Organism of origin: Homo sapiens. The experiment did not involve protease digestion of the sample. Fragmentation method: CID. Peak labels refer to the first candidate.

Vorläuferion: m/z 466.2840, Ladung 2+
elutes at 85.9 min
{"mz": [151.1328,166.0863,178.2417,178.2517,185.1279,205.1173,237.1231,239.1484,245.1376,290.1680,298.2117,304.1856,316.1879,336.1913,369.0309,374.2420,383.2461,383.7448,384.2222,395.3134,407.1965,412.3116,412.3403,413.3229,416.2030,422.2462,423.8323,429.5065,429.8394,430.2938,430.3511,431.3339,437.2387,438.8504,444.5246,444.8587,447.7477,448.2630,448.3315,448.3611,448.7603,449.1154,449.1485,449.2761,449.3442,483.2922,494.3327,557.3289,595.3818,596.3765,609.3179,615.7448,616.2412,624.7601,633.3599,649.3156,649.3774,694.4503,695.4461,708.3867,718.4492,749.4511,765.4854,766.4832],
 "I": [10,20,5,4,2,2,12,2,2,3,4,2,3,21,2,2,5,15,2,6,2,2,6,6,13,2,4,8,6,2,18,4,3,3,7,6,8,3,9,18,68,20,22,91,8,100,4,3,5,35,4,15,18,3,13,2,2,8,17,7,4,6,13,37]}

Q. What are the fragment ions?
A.
166.0863 → y1
237.1231 → y2
336.1913 → y3
384.2222 → b4
449.2761 → y4
483.2922 → b5
596.3765 → b6
695.4461 → b7
718.4492 → y7
749.4511 → b8-NH3
766.4832 → b8

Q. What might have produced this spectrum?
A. NVVAVIVAF (0.99)
Likely also present: IAIPVTVAF (2+), giving b2 185.1279, b3 298.2117, y4 437.2387, b5 494.3327, b6 595.3818, y6 633.3599, b7 694.4503, b8 765.4854